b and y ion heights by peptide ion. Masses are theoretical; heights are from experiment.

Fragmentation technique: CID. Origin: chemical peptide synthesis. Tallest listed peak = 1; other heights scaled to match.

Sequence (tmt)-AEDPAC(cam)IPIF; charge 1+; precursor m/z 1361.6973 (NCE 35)
430.250:0.08 b2
545.277:1.00 b3
642.330:0.02 b4
713.367:0.09 b5
817.428:0.05 y7
873.397:0.65 b6
986.481:0.95 b7
1083.534:0.02 b8
1196.618:0.13 b9

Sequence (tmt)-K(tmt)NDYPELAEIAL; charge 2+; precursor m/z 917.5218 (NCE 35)
603.332:0.08 b6²⁺
659.874:0.11 b7²⁺
695.393:0.19 b8²⁺
759.914:0.92 b9²⁺
816.498:1.00 b3
851.974:0.60 b11²⁺
855.482:0.02 y8
979.561:0.05 b4
1018.546:0.06 y9
1205.657:0.02 b6
1318.741:0.02 b7
1389.778:0.02 b8

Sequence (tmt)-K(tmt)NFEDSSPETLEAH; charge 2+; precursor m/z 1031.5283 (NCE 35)
356.156:0.01 y3
469.241:0.01 y4
570.288:0.05 y5
587.428:0.03 b1
633.840:0.04 b7²⁺
701.471:0.02 b2
746.888:0.11 b9²⁺
796.384:0.09 y7
797.412:0.21 b10²⁺
848.539:0.02 b3
853.954:0.15 b11²⁺
883.416:0.03 y8
918.475:0.84 b12²⁺
953.994:1.00 b13²⁺
970.448:0.18 y9
977.582:0.06 b4
1085.475:0.03 y10
1092.609:0.40 b5
1179.641:0.03 b6
1266.673:0.15 b7
1475.629:0.02 y13
1492.768:0.07 b9
1593.816:0.02 b10
1706.900:0.05 b11
1835.943:0.08 b12
1906.980:0.08 b13

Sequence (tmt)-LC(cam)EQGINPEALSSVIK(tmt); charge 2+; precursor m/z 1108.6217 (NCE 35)
343.254:0.05 b1
376.276:0.42 y1
489.360:0.26 y2
503.285:0.10 b2
588.428:0.08 y3
632.328:0.22 b3
675.460:0.15 y4
760.386:0.30 b4
762.492:0.37 y5
792.962:0.01 y13²⁺
817.408:0.41 b5
857.483:0.02 y14²⁺
875.576:0.25 y6
930.492:0.61 b6
937.498:0.03 y15²⁺
946.613:0.30 y7
1044.535:1.00 b7
1075.656:0.06 y8
1141.587:0.02 b8
1172.709:0.86 y9
1270.630:0.25 b9
1286.752:0.48 y10
1341.667:0.14 b10
1399.836:0.07 y11
1454.751:0.18 b11
1456.857:0.26 y12
1541.783:0.06 b12
1584.916:0.09 y13
1628.815:0.04 b13
1713.958:0.03 y14
1727.884:0.07 b14
1840.968:0.15 b15
1873.989:0.04 y15

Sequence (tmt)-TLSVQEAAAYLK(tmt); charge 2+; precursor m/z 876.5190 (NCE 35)
331.218:0.38 b1
376.276:0.75 y1
444.302:0.55 b2
489.360:0.73 y2
497.792:0.01 y7²⁺
531.334:0.88 b3
611.356:0.03 y9²⁺
630.402:0.73 b4
652.423:1.00 y3
711.414:0.01 y11²⁺
723.460:0.89 y4
758.461:0.87 b5
794.497:0.87 y5
865.534:0.73 y6
887.504:0.66 b6
958.541:0.80 b7
994.577:0.71 y7
1029.578:0.86 b8
1100.615:1.00 b9
1122.636:0.91 y8
1221.704:0.43 y9
1263.678:0.60 b10
1308.736:0.73 y10
1376.762:0.62 b11
1421.820:0.34 y11

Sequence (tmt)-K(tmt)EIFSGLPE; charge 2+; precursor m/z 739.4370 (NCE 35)
245.113:0.16 y2
358.197:0.04 y3
415.219:0.03 y4
488.815:0.04 b4²⁺
532.331:0.06 b5²⁺
560.842:0.50 b6²⁺
587.428:0.01 b1
617.384:1.00 b7²⁺
665.910:0.07 b8²⁺
716.471:0.03 b2
829.555:0.03 b3
976.623:0.04 b4
1063.655:0.02 b5
1120.677:0.06 b6
1233.761:0.38 b7

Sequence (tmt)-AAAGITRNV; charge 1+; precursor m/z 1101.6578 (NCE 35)
372.244:0.22 b2
388.230:0.03 y3
443.282:0.28 b3
489.278:0.08 y4
500.303:0.46 b4
602.362:0.05 y5
613.387:0.76 b5
659.383:0.13 y6
714.435:0.34 b6
730.421:0.12 y7
801.458:0.11 y8
870.536:1.00 b7
984.579:0.88 b8

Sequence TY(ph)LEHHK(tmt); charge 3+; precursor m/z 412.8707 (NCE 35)
257.171:0.71 y2²⁺
325.700:0.62 y3²⁺
345.085:0.44 b2
362.639:0.05 b5²⁺
376.276:0.44 y1
390.222:0.19 y4²⁺
431.168:0.18 b6²⁺
446.764:1.00 y5²⁺
458.169:0.06 b3
513.335:0.16 y2
568.279:0.50 y6²⁺
587.211:0.11 b4
724.270:0.20 b5

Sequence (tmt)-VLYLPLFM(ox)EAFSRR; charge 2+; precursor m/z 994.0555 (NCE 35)
329.239:0.21 b1
442.323:0.32 b2
456.721:0.03 y7²⁺
605.386:0.76 b3
635.324:0.03 y10²⁺
636.358:0.41 y5
691.866:0.03 y11²⁺
718.470:1.00 b4
765.400:0.09 y6
773.398:0.06 y12²⁺
815.523:0.06 b5
829.940:0.12 y13²⁺
907.000:0.62 b13²⁺
912.436:0.06 y7
928.607:0.24 b6
1059.504:0.03 y8
1075.675:0.09 b7
1222.711:0.06 b8
1269.641:0.32 y10
1351.753:0.26 b9
1382.725:0.06 y11
1422.790:0.06 b10
1545.788:0.09 y12
1569.859:0.03 b11
1658.872:0.06 y13
1812.992:0.62 b13

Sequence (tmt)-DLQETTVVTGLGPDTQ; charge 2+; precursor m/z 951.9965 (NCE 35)
345.197:0.05 b1
458.281:0.02 b2
460.204:0.09 y4
517.225:0.56 y5
586.340:0.02 b3
630.309:0.05 y6
687.331:0.23 y7
715.382:0.04 b4
788.378:0.52 y8
816.430:0.06 b5
887.447:0.63 y9
917.478:0.09 b6
986.515:0.06 y10
1016.546:0.78 b7
1087.563:0.04 y11
1115.615:0.65 b8
1188.611:0.03 y12
1216.662:0.33 b9
1273.684:0.07 b10
1317.653:0.02 y13
1386.768:1.00 b11
1443.789:0.16 b12
1445.712:0.02 y14
1558.796:0.01 y15
1655.869:0.02 b14

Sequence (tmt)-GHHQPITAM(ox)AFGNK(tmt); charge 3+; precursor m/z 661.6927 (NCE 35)
281.158:0.05 b3²⁺
345.188:0.45 b4²⁺
376.276:0.24 y1
383.226:0.05 y5²⁺
393.714:0.04 b5²⁺
424.251:0.16 b2
450.256:0.24 b6²⁺
456.744:0.04 y6²⁺
490.319:0.25 y2
492.263:0.15 y7²⁺
500.780:0.05 b7²⁺
536.298:0.22 b8²⁺
542.787:0.07 y8²⁺
547.340:0.82 y3
561.310:0.33 b3
599.329:0.05 y9²⁺
609.816:0.75 b9²⁺
645.335:0.82 b10²⁺
647.855:0.38 y10²⁺
689.368:1.00 b4
694.409:0.67 y4
711.884:0.05 y11²⁺
718.869:0.62 b11²⁺
747.380:0.27 b12²⁺
765.446:0.42 y5
780.414:0.07 y12²⁺
804.401:0.24 b13²⁺
848.943:0.09 y13²⁺
899.505:0.11 b6
912.481:0.22 y6
983.518:0.15 y7
1071.590:0.04 b8
1084.566:0.16 y8
1294.703:0.11 y10

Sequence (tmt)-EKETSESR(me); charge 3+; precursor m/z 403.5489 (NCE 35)
189.135:0.09 y1
203.108:0.02 y3²⁺
244.158:0.01 b2²⁺
246.624:0.08 y4²⁺
276.167:0.69 y2
297.148:0.11 y5²⁺
308.679:0.40 b3²⁺
359.213:0.48 b1
361.669:0.08 y6²⁺
425.717:0.05 y7²⁺
467.240:0.11 b6²⁺
487.308:0.34 b2
492.241:1.00 y4
510.756:0.09 b7²⁺
593.289:0.54 y5
616.350:0.24 b3
717.398:0.01 b4
722.332:0.04 y6

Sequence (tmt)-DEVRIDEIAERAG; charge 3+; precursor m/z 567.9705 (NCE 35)
303.178:0.06 y3
345.197:0.10 b1
365.208:0.10 b4²⁺
421.750:0.02 b5²⁺
430.709:0.07 y8²⁺
432.220:0.05 y4
474.240:0.44 b2
479.264:0.84 b6²⁺
487.251:0.02 y9²⁺
503.257:0.13 y5
543.785:0.22 b7²⁺
573.308:0.02 b3
600.327:0.10 b8²⁺
614.836:1.00 y11²⁺
616.341:0.35 y6
635.846:0.14 b9²⁺
679.357:0.17 y12²⁺
700.367:0.27 b10²⁺
729.409:0.03 b4
745.384:0.37 y7
778.418:0.02 b11²⁺
842.493:0.02 b5
860.411:0.04 y8
973.495:0.06 y9

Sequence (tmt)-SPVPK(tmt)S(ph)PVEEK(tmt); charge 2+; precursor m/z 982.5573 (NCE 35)
317.202:0.02 b1
376.276:0.06 y1
505.318:0.06 y2
513.323:0.15 b3
616.346:0.01 b7²⁺
634.361:0.05 y3
677.873:0.22 y7²⁺
726.399:0.07 y8²⁺
733.429:0.02 y4
775.933:0.24 y9²⁺
794.923:1.00 b10²⁺
824.460:0.14 y10²⁺
830.482:0.42 y5
967.634:0.04 b5
997.480:0.01 y6
1330.754:0.02 b8
1354.738:0.06 y7
1451.791:0.12 y8
1459.796:0.03 b9
1550.859:0.02 y9
1588.839:0.03 b10
1647.912:0.02 y10